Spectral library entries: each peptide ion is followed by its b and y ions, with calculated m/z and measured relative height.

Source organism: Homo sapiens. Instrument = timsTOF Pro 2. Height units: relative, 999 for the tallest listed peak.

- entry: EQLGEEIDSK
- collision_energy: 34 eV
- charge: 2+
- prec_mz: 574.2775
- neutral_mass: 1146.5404
m/z	I	label
234.145	461	y2
258.108	395	b2
349.172	999	y3
371.193	110	b3
462.256	472	y4
591.298	302	y5
720.341	478	y6
777.362	620	y7
799.383	329	b7
890.447	615	y8
END

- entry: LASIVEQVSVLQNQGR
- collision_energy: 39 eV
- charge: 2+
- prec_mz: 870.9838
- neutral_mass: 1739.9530
m/z	I	label
232.140	225	y2
272.160	334	b3
360.199	146	y3
385.245	243	b4
474.242	219	y4
484.313	268	b5
602.300	674	y5
613.356	113	b6
715.385	741	y6
741.414	263	b7
814.453	255	y7
840.483	518	b8
901.485	999	y8
927.515	197	b9
1000.553	365	y9
1026.583	78	b10
1128.612	303	y10
1139.667	51	b11
1257.655	149	y11
1267.726	122	b12
1356.723	172	y12
1381.769	53	b13
1469.807	21	y13
1509.827	15	b14
1556.839	127	y14
END

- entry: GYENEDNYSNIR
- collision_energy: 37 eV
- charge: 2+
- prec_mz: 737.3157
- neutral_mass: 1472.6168
m/z	I	label
221.092	999	b2
402.246	213	y3
464.178	542	b4
489.278	893	y4
593.220	723	b5
652.341	276	y5
766.384	574	y6
881.411	924	y7
985.353	478	b8
1010.454	330	y8
1124.497	935	y9
1253.539	808	y10
END

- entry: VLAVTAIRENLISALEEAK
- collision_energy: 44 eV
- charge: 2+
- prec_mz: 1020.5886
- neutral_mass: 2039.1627
m/z	I	label
484.313	999	b5
589.319	320	y5
660.356	781	y6
668.434	602	b7
747.388	768	y7
860.472	435	y8
1180.705	986	b11
1216.642	128	y11
1293.789	717	b12
1380.821	115	b13
END

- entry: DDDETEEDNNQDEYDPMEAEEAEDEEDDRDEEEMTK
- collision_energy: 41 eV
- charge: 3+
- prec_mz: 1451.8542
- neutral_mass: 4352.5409
m/z	I	label
508.244	558	y4
834.264	196	b7
885.336	999	y14++
949.291	480	b8
1063.333	196	b9
1263.984	696	y21++
1321.497	823	y22++
1403.029	617	y23++
1549.505	431	b13
END

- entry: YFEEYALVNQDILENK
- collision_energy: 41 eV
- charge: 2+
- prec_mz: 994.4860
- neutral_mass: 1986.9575
m/z	I	label
261.156	827	y2
311.139	695	b2
390.198	556	y3
440.182	437	b3
503.282	661	y4
569.224	318	b4
616.366	390	y5
731.393	357	y6
732.288	549	b5
803.325	999	b6
859.452	417	y7
916.409	172	b7
973.495	404	y8
1015.477	357	b8
1072.563	258	y9
1129.520	404	b9
1185.647	245	y10
1256.684	185	y11
1485.690	351	b12
1598.774	192	b13
END